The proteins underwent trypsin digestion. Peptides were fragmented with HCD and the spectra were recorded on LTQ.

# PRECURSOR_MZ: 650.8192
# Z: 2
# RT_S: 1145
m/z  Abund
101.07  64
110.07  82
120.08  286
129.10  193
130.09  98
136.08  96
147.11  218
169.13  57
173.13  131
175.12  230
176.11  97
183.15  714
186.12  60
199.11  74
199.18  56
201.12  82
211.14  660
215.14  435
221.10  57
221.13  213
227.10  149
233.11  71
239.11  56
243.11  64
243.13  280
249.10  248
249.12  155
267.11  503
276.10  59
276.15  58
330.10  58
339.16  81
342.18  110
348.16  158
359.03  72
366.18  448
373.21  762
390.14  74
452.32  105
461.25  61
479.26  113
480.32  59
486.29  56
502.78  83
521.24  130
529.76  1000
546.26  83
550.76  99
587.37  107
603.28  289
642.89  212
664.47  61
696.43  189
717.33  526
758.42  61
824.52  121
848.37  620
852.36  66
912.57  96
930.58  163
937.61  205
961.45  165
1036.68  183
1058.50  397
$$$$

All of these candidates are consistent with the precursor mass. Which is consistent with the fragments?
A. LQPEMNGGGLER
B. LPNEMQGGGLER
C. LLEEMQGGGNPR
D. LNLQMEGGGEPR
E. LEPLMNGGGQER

Option: E; peptide: LEPLMNGGGQER.

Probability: 99%
Peak identities: 529.76 = y10++, 848.37 = y8, 717.33 = y7, 215.14 = a2, 1058.50 = y10, 603.28 = y6, 243.13 = b2, 175.12 = y1, 961.45 = y9, 521.24 = y10-NH3++, 342.18 = internal PLM, 546.26 = y5, 101.07 = Q immonium, 243.11 = internal GGQ